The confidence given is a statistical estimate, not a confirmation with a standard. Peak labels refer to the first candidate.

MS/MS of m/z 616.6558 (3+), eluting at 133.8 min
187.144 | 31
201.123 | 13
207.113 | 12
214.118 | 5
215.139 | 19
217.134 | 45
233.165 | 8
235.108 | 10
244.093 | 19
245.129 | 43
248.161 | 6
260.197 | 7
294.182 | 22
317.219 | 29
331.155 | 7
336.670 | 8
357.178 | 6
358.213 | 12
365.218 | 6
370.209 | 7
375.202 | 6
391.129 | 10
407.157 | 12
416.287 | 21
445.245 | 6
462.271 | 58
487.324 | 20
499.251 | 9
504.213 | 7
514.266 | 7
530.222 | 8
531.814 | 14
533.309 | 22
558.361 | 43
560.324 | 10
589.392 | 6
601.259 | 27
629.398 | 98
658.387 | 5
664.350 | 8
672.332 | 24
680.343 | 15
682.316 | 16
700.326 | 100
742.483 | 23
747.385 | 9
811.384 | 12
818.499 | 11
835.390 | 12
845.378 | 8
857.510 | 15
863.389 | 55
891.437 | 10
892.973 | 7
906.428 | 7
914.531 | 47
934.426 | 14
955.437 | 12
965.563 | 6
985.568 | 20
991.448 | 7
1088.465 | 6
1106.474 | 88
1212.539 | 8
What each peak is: 207.113 (int(YA-CO)), 214.118 (int(AAA)), 235.108 (int(YA)), 244.093 (int(AGD)), 260.197 (y2), 317.219 (y3), 357.178 (int(AGDI)), 407.157 (int(YAGD)), 416.287 (y4), 487.324 (y5), 530.222 (b4), 558.361 (y6), 601.259 (b5), 629.398 (y7), 672.332 (a6), 682.316 (b6-H2O), 700.326 (b6), 742.483 (y8), 835.390 (a7), 845.378 (b7-H2O), 857.510 (y9), 863.389 (b7), 906.428 (a8), 914.531 (y10), 934.426 (b8), 985.568 (y11), 991.448 (b9), 1088.465 (b10-H2O), 1106.474 (b10)
Top hit: EERDAVYAGDIAAAVGLK
Estimated probability: 99%
Formula: C80H130N22O28
Precursor error: +1.7 ppm
Explained intensity: 61%
Backbone bonds with an ion: 13 of 17
Taxon: Chlorobaculum tepidum
Neutral mass: 1846.946 Da

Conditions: The sample material stems from Chlorobaculum tepidum TLS. The sample: material: whole cell lysate; time: 40 hours post incubation. The protease used was trypsin. The experiment used HCD for fragmentation.